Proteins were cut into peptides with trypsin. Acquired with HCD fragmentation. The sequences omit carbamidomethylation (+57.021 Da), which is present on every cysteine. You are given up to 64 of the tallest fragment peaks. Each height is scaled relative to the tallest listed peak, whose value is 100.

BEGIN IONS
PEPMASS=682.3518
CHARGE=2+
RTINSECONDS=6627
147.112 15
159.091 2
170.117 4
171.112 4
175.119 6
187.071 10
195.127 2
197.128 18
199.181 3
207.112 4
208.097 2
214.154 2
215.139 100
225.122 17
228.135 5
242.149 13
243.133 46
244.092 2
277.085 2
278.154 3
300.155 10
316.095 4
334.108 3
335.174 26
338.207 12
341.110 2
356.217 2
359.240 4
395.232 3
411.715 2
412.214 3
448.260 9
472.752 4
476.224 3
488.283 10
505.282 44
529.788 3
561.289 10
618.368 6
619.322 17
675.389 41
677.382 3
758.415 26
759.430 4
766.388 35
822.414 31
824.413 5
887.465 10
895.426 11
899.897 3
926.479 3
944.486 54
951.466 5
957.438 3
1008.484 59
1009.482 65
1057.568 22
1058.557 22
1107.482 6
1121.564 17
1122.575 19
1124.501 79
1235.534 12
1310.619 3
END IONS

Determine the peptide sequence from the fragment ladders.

The precursor's neutral mass is 1362.689 Da, given m/z 682.3518 and charge 2+.

y-ion series, C-terminus onward, starting at 19.018 (water plus a proton):
y1 147.112: +128.094 = K
y2 278.154: +131.042 = M
y3 335.174: +57.020 = G
y4 448.260: +113.086 = L/I
y5 505.282: +57.022 = G
y6 618.368: +113.086 = L/I
y7 675.389: +57.021 = G
y8 822.414: +147.025 = M(+15.99)
y9 951.466: +129.052 = E
y10 1008.484: +57.018 = G
y11 1121.564: +113.080 = L/I
The last y ion falls 242.13 short of MH+, which corresponds to perhaps E + L/I, or K + N (order unknown)

Starting from a proton (1.007), the b series reads from the N-terminus:
b2 243.133: +242.126 = perhaps E + L/I, or K + N (order unknown)
b3 356.217: +113.084 = L/I

Reading, N- to C-terminus: [gap 242.126]LGEM[Oxidation]GLGLGMK (unresolved stretches are given as masses). I and L are not distinguished.

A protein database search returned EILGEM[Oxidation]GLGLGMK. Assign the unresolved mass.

The gap of 242.126 is EI, calculated 242.127.
Total: 1362.689 Da calculated, 1362.689 Da from the precursor.

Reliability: almost certain, 99%
Marked peaks: y(1) (147.112) | y(2) (278.154) | y(3) (335.174) | y(4) (448.260) | y(5) (505.282) | y(6) (618.368) | y(7) (675.389) | y(8) (822.414) | y(8)^2 (411.715) | y(9) (951.466) | y(10) (1008.484) | y(11) (1121.564) | y(11)^2 (561.289) | b(2) (243.133) | b(3) (356.217) | y(9)-CH4SO (887.465) | y(10)-CH4SO (944.486) | y(11)-CH4SO (1057.568) | b(2)-H2O (225.122) | b(3)-H2O (338.207) | b(4)-H2O (395.232) | a(2) (215.139) | int LG (171.112) | int GE (187.071) | int GLG (228.135) | int EM[Oxidation] (277.085) | int LGE (300.155) | int GEM[Oxidation]-H2O (316.095) | int GEM[Oxidation] (334.108) | y(11) iso1 (1122.575)
Apparently also in the isolation window: LQDNEFMEALR/2 at m/z 683.33, with y(1) (175.119) | b(2) (242.149) | y(3) (359.240) | y(4) (488.283) | y(5) (619.322) | y(6) (766.388) | y(8) (1009.482) | y(9) (1124.501)